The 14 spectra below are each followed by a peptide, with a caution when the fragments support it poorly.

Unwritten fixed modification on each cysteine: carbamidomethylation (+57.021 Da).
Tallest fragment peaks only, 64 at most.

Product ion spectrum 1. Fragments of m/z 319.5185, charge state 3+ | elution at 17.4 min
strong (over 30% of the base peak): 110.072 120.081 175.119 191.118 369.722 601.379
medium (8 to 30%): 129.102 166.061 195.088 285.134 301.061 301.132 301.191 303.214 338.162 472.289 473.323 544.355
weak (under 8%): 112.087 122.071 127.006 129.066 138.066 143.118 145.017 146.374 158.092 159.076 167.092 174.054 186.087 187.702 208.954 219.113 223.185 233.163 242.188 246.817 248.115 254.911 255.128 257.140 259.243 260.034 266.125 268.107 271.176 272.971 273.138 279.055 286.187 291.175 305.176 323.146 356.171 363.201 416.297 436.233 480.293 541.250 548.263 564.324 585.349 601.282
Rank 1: AFHGAGLKR (99%)
Precursor error: -1.6 ppm | Explained intensity: 80% | Precursor neutral mass: 955.534 Da | Residues the ladder does not order: A1-F2
Ions assigned: 110.072 [imm(H)], 112.087 [imm(R-NH3)], 120.081 [imm(F)], 129.066 [int GA], 158.092 [y1-NH3], 167.092 [int HG-CO], 175.119 [y1], 186.087 [int GAG], 191.118 [a2], 195.088 [int HG], 219.113 [b2], 242.188 [int LK], 246.817 [y7+++], 257.140 [int FH-CO], 266.125 [int HGA], 285.134 [int FH], 286.187 [y2-NH3], 301.191 [y6++], 303.214 [y2], 323.146 [int HGAG], 338.162 [b3-H2O], 356.171 [b3], 369.722 [y7++], 416.297 [y3], 473.323 [y4], 541.250 [b6], 544.355 [y5], 601.379 [y6]

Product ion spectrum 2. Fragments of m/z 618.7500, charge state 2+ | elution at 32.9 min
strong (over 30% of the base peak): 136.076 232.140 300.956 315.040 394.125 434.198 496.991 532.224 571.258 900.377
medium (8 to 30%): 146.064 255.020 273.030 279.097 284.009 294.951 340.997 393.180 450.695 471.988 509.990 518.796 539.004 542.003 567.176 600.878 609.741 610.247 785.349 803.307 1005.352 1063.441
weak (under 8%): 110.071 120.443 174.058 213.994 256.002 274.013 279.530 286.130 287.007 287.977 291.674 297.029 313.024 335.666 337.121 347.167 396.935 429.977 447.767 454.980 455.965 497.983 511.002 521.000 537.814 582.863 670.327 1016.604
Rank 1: (ac)-MYDDVHSDGR (99%)
Precursor error: -1.8 ppm | Explained intensity: 60% | Precursor neutral mass: 1235.485 Da | Residues the ladder does not order: G9-R10
Ions assigned: 110.071 [imm(H)], 136.076 [imm(Y)], 146.064 [a1], 174.058 [b1], 232.140 [y2], 279.097 [int YD], 286.130 [y5++], 335.666 [y6++], 337.121 [b2], 347.167 [y3], 393.180 [y7++], 394.125 [int YDD], 434.198 [y4], 450.695 [y8++], 532.224 [y9++], 567.176 [b4], 571.258 [y5], 609.741 [precursor-H2O++], 610.247 [precursor-H2O++ 13C], 670.327 [y6], 785.349 [y7], 803.307 [b6], 900.377 [y8], 1005.352 [b8], 1063.441 [y9]

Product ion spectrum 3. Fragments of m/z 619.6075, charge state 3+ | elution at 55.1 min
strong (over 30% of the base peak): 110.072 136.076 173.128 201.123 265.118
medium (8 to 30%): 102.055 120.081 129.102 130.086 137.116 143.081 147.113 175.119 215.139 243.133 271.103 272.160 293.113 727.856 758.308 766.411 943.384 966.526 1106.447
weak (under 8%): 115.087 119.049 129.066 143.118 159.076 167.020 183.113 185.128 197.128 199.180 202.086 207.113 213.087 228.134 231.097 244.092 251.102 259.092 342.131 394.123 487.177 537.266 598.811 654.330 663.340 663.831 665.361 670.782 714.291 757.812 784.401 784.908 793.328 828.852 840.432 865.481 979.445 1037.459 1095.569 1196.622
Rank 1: SLAASSSFYGQRN(deam)SEHD (95%)
Precursor error: +1.8 ppm | Explained intensity: 54% | Precursor neutral mass: 1855.801 Da | Residues the ladder does not order: S1-L2, S7-F8, G10-Q11, R12-N13, S14-E15, H16-D17
Ions assigned: 102.055 [imm(E)], 110.072 [imm(H)], 115.087 [int AA-CO], 120.081 [imm(F)], 136.076 [imm(Y)], 143.081 [int AA], 159.076 [int AS], 173.128 [a2], 183.113 [b2-H2O], 185.128 [int LA], 201.123 [b2], 244.092 [y4++], 271.103 [y2], 272.160 [b3], 487.177 [y4], 670.782 [y11++], 714.291 [y12++], 757.812 [y13++], 758.308 [y6], 793.328 [y14++], 828.852 [y15++], 943.384 [y8], 1106.447 [y9]

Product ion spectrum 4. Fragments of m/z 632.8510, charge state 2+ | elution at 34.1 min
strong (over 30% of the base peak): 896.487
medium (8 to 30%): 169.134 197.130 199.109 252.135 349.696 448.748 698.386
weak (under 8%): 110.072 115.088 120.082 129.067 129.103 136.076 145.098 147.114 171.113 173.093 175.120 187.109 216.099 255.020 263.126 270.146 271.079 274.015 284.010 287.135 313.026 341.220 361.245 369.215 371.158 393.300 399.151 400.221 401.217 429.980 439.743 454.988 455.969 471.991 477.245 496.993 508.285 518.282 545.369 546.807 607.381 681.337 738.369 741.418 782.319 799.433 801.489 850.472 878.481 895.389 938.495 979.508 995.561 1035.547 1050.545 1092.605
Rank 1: ATPVPTPSLPER (99%)
Precursor error: +4.1 ppm | Explained intensity: 69% | Precursor neutral mass: 1263.687 Da | Residues the ladder does not order: A1-T2, P7-L9, P10-E11
Ions assigned: 145.098 [a2], 169.134 [int PV-CO], 171.113 [int TP-CO], 173.093 [b2], 175.120 [y1], 197.130 [int PV], 199.109 [int TP], 252.135 [b3-H2O], 270.146 [b3], 287.135 [y2-NH3], 341.220 [a4], 349.696 [y6++], 369.215 [b4], 400.221 [y7++], 401.217 [y3], 439.743 [y8-H2O++], 448.748 [y8++], 546.807 [y10++], 698.386 [y6], 799.433 [y7], 878.481 [y8-H2O], 896.487 [y8], 995.561 [y9], 1092.605 [y10]

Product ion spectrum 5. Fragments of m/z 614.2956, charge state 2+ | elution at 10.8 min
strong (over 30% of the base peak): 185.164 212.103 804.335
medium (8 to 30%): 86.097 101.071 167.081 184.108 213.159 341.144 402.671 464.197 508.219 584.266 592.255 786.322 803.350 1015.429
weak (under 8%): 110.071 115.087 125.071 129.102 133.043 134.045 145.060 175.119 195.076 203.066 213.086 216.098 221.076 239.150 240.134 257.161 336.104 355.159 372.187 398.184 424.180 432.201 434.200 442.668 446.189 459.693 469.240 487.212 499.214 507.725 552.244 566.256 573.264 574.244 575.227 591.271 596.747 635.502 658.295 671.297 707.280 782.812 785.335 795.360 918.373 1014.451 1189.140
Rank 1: LVPNPN(deam)QKDSD (99%)
Precursor error: -1.0 ppm | Explained intensity: 79% | Precursor neutral mass: 1226.577 Da | Residues the ladder does not order: L1-V2
Ions assigned: 86.097 [imm(L/I)], 101.071 [imm(Q)], 134.045 [y1], 184.108 [int PN-CO], 185.164 [a2], 203.066 [y2-H2O], 212.103 [int PN], 213.086 [int PN(deam)], 213.159 [b2], 221.076 [y2], 257.161 [int QK], 336.104 [y3], 341.144 [int PN(deam)Q], 372.187 [int N(deam)QK], 402.671 [y7++], 424.180 [int PNPN(deam)], 446.189 [y4-H2O], 459.693 [y8++], 464.197 [y4], 469.240 [int PN(deam)QK], 487.212 [int N(deam)QKD], 499.214 [y9-H2O++], 508.219 [y9++], 574.244 [y5-H2O], 575.227 [y5-NH3], 584.266 [int PN(deam)QKD], 592.255 [y5], 671.297 [int PN(deam)QKDS], 707.280 [y6], 786.322 [y7-H2O], 804.335 [y7], 918.373 [y8], 1015.429 [y9]

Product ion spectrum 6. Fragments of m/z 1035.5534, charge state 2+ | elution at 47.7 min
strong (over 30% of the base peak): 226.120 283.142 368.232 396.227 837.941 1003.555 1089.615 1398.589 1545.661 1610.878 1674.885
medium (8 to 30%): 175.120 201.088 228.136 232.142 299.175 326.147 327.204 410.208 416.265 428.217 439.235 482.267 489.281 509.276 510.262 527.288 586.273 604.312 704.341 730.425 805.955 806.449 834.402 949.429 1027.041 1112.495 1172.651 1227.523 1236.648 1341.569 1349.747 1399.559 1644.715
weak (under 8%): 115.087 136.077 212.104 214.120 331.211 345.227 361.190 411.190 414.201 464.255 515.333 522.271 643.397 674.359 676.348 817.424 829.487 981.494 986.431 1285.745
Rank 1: PQGIPNNLM(ox)PYVSQVAIGR (99%)
Precursor error: +9.4 ppm | Explained intensity: 65% | Precursor neutral mass: 2069.092 Da | Residues the ladder does not order: P1-Q2, P5-L8, P10-V12
Ions assigned: 136.077 [imm(Y)], 175.120 [y1], 212.104 [int PN], 226.120 [b2], 228.136 [int NL], 232.142 [y2], 283.142 [b3], 299.175 [int QGI], 326.147 [int PNN], 345.227 [y3], 368.232 [a4], 396.227 [b4], 416.265 [y4], 439.235 [int IPNN], 515.333 [y5], 586.273 [int PNNLM(ox)], 643.397 [y6], 674.359 [int PYVSQV], 704.341 [b7-NH3], 730.425 [y7], 817.424 [b8-NH3], 837.941 [y15++], 981.494 [b9], 1003.555 [precursor-CH4SO++], 1027.041 [precursor-NH3++], 1089.615 [y10], 1172.651 [y11-CH4SO], 1236.648 [y11], 1610.878 [y15-CH4SO], 1674.885 [y15]

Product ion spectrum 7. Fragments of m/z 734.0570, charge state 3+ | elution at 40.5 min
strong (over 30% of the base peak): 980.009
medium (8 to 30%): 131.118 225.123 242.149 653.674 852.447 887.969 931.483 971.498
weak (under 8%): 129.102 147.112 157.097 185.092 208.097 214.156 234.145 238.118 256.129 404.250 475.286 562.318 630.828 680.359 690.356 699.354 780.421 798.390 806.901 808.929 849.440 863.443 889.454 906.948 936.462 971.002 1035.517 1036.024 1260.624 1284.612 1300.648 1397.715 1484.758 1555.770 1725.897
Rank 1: IQPSASGSLVGRENELSAGLSK (99%)
Precursor error: -0.2 ppm | Explained intensity: 84% | Precursor neutral mass: 2199.149 Da | Residues the ladder does not order: I1-Q2, S8-L9, G11-L16, G19-L20
Ions assigned: 129.102 [y1-H2O], 147.112 [y1], 157.097 [int VG], 185.092 [int PS], 214.156 [a2], 225.123 [b2-NH3], 234.145 [y2], 238.118 [int PSA-H2O], 242.149 [b2], 256.129 [int PSA], 404.250 [y4], 475.286 [y5], 562.318 [y6], 630.828 [y12++], 653.674 [y20+++], 680.359 [y13++], 780.421 [y15++], 808.929 [y16++], 852.447 [y17++], 863.443 [b17++], 887.969 [y18++], 931.483 [y19++], 971.002 [y20-H2O++], 971.498 [y20-NH3++], 980.009 [y20++], 1035.517 [y21-NH3++], 1036.024 [y21-NH3++ 13C]

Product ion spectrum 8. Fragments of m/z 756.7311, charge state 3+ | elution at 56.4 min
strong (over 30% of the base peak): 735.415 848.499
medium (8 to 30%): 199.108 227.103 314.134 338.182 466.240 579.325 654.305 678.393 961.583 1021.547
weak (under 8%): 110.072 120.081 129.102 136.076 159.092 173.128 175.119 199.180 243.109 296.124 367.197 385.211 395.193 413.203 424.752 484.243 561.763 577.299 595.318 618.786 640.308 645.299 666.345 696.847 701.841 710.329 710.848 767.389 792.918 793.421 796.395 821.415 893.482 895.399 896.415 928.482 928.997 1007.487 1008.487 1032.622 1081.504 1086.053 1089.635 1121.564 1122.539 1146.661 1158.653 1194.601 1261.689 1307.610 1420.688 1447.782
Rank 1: PESVASLHWDGGALLGVLQYR (99%)
Precursor error: +0.7 ppm | Explained intensity: 86% | Precursor neutral mass: 2267.171 Da | Residues the ladder does not order: P1-E2, S6-L7
Ions assigned: 110.072 [imm(H)], 136.076 [imm(Y)], 159.092 [imm(W)], 175.119 [y1], 199.108 [a2], 227.103 [b2], 296.124 [b3-H2O], 314.134 [b3], 338.182 [y2], 395.193 [b4-H2O], 413.203 [b4], 424.752 [y7++], 466.240 [y3], 484.243 [b5], 561.763 [b10++], 579.325 [y4], 618.786 [b12++], 645.299 [b13-H2O++], 654.305 [b13++], 666.345 [b7-H2O], 678.393 [y5], 701.841 [b14-H2O++], 710.848 [b14++], 735.415 [y6], 767.389 [b15++], 792.918 [y14++], 793.421 [a8], 821.415 [b8], 848.499 [y7], 961.583 [y8], 1007.487 [b9], 1021.547 [y19++], 1032.622 [y9], 1089.635 [y10], 1146.661 [y11], 1261.689 [y12], 1307.610 [b13], 1420.688 [b14], 1447.782 [y13]

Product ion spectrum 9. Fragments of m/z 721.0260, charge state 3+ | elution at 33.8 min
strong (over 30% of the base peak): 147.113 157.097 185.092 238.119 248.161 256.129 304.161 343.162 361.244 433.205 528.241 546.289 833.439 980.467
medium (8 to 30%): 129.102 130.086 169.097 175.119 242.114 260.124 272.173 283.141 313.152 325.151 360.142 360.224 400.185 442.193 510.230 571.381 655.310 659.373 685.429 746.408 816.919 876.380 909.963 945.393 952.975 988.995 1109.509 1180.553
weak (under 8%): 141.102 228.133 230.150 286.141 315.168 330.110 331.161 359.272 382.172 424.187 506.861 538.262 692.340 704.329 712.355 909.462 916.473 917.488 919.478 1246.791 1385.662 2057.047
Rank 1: NTHLQKTGTAEM(ox)SSILEER (99%)
Precursor error: +3.7 ppm | Explained intensity: 26% | Precursor neutral mass: 2160.056 Da | Residues the ladder does not order: N1-T9
Ions assigned: 175.119 [y1], 242.114 [int TGT-H2O], 260.124 [int TGT], 304.161 [y2], 331.161 [int TGTA], 433.205 [y3], 546.289 [y4], 659.373 [y5], 746.408 [y6], 833.439 [y7], 916.473 [y8-CH4SO], 980.467 [y8], 1109.509 [y9], 1180.553 [y10]

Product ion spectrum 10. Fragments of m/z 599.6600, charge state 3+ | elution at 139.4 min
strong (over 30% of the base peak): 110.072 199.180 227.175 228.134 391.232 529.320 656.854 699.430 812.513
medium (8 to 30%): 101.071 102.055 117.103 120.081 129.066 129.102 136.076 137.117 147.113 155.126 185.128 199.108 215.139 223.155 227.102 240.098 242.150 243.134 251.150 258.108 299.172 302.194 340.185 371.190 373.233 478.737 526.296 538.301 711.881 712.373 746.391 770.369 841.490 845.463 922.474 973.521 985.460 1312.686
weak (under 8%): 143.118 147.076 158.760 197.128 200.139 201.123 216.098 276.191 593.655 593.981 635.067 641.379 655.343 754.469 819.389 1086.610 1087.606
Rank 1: LLEQ(deam)PEIQVAHFPFK (55%); LLEQPEIQVAHFPFK with an M+1 precursor (40%)
The extra dalton could be deamidation or an isotope peak.
Precursor neutral mass: 1795.958 Da
Ions assigned (top candidate): 101.071 [imm(Q)], 102.055 [imm(E)], 110.072 [imm(H)], 120.081 [imm(F)], 129.102 [y1-H2O], 147.113 [y1], 199.180 [a2], 227.175 [b2], 299.172 [int QVA], 340.185 [int PEI], 371.190 [int EIQ], 391.232 [y3], 538.301 [y4], 593.655 [precursor-H2O+++], 593.981 [precursor-NH3+++], 656.854 [y11++], 712.373 [y12-H2O++], 746.391 [y6], 845.463 [y7], 973.521 [y8], 1086.610 [y9], 1087.606 [y9 13C], 1312.686 [y11]

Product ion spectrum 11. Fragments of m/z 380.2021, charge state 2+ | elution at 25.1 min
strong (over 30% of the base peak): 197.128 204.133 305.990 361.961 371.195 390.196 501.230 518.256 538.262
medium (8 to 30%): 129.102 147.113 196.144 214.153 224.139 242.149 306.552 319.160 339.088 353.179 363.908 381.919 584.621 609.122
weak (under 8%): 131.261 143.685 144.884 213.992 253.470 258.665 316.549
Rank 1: QLQADGK (99%)
Precursor error: -3.4 ppm | Explained intensity: 57% | Precursor neutral mass: 758.390 Da | Residues the ladder does not order: Q1-L2
Ions assigned: 129.102 [y1-H2O], 147.113 [y1], 204.133 [y2], 214.153 [a2], 224.139 [b2-H2O], 242.149 [b2], 319.160 [y3], 353.179 [b3-NH3], 371.195 [precursor-H2O++], 390.196 [y4], 501.230 [y5-NH3], 518.256 [y5], 538.262 [b5-H2O]

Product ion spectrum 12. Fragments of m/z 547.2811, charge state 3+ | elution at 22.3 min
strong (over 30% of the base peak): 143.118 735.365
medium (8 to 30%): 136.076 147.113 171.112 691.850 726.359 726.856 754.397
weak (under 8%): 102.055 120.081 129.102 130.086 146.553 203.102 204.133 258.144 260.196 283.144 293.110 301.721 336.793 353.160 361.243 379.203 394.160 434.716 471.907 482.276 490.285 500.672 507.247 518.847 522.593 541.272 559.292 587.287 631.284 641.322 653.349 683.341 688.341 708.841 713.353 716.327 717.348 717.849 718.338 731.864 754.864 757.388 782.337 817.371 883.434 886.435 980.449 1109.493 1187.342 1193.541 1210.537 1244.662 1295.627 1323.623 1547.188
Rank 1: GLSTRNQETYETLK (99%)
Precursor error: +0.1 ppm | Explained intensity: 79% | Precursor neutral mass: 1638.821 Da | Residues the ladder does not order: G1-L2, R5-Q7
Ions assigned: 102.055 [imm(E)], 129.102 [y1-H2O], 130.086 [y1-NH3], 136.076 [imm(Y)], 143.118 [a2], 147.113 [y1], 171.112 [b2], 258.144 [b3], 260.196 [y2], 293.110 [int YE], 361.243 [y3], 379.203 [b7++], 394.160 [int ETY], 434.716 [b8-H2O++], 490.285 [y4], 507.247 [int YETL], 541.272 [precursor-H2O+++], 631.284 [b11-H2O++], 641.322 [y10++], 653.349 [y5], 683.341 [y11-NH3++], 691.850 [y11++], 726.359 [y12-H2O++], 726.856 [y12-NH3++], 735.365 [y12++], 754.397 [y6], 757.388 [b7], 883.434 [y7], 886.435 [b8]

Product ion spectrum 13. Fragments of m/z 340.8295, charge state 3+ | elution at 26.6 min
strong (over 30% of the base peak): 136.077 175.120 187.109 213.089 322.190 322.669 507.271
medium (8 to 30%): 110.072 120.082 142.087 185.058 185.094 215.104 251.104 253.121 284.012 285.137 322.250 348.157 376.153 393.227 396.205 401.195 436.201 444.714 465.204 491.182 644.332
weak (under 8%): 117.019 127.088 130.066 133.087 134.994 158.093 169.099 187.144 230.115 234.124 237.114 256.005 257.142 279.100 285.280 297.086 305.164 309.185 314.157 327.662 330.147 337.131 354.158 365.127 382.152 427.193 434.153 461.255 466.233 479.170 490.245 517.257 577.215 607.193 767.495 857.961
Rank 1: DNFHNAFR (99%)
Precursor error: +9.1 ppm | Explained intensity: 35% | Precursor neutral mass: 1019.467 Da | Residues the ladder does not order: D1-N2
Ions assigned: 110.072 [imm(H)], 120.082 [imm(F)], 158.093 [y1-NH3], 175.120 [y1], 305.164 [y2-NH3], 314.157 [y5-NH3++], 322.190 [y2], 322.669 [y5++], 393.227 [y3], 396.205 [y6++], 444.714 [y7-NH3++], 490.245 [y4-NH3], 507.271 [y4], 644.332 [y5]

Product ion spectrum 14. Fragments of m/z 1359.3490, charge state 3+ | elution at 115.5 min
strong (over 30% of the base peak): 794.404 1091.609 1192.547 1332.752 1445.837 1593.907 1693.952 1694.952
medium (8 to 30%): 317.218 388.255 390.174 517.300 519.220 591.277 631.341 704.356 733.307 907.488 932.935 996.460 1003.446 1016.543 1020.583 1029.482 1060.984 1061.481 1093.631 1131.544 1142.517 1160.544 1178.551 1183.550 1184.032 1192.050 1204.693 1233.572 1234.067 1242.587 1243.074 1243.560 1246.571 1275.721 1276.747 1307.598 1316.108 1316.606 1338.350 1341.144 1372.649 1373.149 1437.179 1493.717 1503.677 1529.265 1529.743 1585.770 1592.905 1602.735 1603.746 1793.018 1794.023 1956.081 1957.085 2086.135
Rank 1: LM(ox)EDLDRNKDQEVNFQEYVTFLGALALIYNEALKG (99%)
Precursor error: +0.1 ppm | Explained intensity: 76% | Precursor neutral mass: 4075.025 Da | Residues the ladder does not order: L1-E3, D4-D6, R7-N8, Q11-E12, N14-Q16, A26-L27, L33-G35
Ions assigned: 317.218 [y3], 388.255 [y4], 390.174 [b3], 517.300 [y5], 519.220 [int NFQE], 631.341 [y6], 733.307 [b6], 794.404 [y7], 907.488 [y8], 996.460 [b16++], 1003.446 [b8], 1060.984 [b17++], 1061.481 [b17++ 13C], 1091.609 [y10], 1131.544 [b9], 1142.517 [b18++], 1192.050 [b19++], 1192.547 [b19++ 13C], 1204.693 [y11], 1233.572 [b20-H2O++], 1234.067 [b20-NH3++], 1246.571 [b10], 1275.721 [y12], 1307.598 [b21-NH3++], 1316.108 [b21++], 1316.606 [b21++ 13C], 1332.752 [y13], 1372.649 [b22++], 1373.149 [b22++ 13C], 1445.837 [y14], 1503.677 [b12], 1592.905 [y15], 1593.907 [y15 13C], 1602.735 [b13], 1603.746 [b13 13C], 1693.952 [y16], 1694.952 [y16 13C], 1793.018 [y17], 1794.023 [y17 13C], 1956.081 [y18], 1957.085 [y18 13C]

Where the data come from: The sample analysed here came from Homo sapiens. Fragmentation type: HCD.